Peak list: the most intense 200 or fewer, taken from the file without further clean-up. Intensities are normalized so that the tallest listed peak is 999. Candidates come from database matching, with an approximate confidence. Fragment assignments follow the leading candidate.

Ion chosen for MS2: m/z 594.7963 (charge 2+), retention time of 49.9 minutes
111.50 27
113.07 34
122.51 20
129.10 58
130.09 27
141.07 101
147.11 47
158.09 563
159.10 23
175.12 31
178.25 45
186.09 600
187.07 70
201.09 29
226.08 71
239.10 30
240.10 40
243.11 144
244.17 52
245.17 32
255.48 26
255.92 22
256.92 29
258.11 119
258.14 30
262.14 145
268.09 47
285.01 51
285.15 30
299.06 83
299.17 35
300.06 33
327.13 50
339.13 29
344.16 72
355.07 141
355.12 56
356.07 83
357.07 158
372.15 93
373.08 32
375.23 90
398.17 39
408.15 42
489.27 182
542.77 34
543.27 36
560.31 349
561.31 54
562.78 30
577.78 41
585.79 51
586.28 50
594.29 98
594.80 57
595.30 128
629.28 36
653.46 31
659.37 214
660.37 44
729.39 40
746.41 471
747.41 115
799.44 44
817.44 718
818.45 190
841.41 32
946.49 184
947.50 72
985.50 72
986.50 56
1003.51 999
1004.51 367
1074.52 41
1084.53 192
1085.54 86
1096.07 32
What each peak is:
129.10: y_1-H2O+
130.09: y_1-NH3+
147.11: y_1+
158.09: a_2+
159.10: a_2+ iso1
186.09: b_2+
187.07: internal-GE
201.09: internal-EA
226.08: b_3-NH3+
240.10: internal-AGE-H2O
243.11: b_3+
258.11: internal-AGE
262.14: y_2+
285.15: internal-VAN
299.17: internal-ANI
344.16: a_4+
355.12: b_4-NH3+
372.15: b_4+
375.23: y_3+
489.27: y_4+
543.27: y_5-NH3+
560.31: y_5+
561.31: y_5+ iso1
585.79: parent-H2O++
594.80: parent++
659.37: y_6+
660.37: y_6+ iso1
746.41: y_7+
747.41: y_7+ iso1
799.44: y_8-H2O+
817.44: y_8+
818.45: y_8+ iso1
946.49: y_9+
947.50: y_9+ iso1
985.50: y_10-H2O+
1003.51: y_10+
1004.51: y_10+ iso1
Best candidate: NAGEASVANIDK
Certainty: 99%
Mods: none | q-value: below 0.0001

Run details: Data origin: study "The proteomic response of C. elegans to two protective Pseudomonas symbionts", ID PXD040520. Source organism: Caenorhabditis elegans. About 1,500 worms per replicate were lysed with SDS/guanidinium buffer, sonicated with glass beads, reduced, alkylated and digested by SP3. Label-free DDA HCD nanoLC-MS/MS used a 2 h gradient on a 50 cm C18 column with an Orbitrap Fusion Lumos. The sample: material: whole body; genotype: wild type; treatment: Pseudomonas lurida MYb11; time: 12 h post L4 (young adult); medium: peptone-free medium plates. The proteins underwent trypsin digestion. Setup: Orbitrap Fusion Lumos, HCD.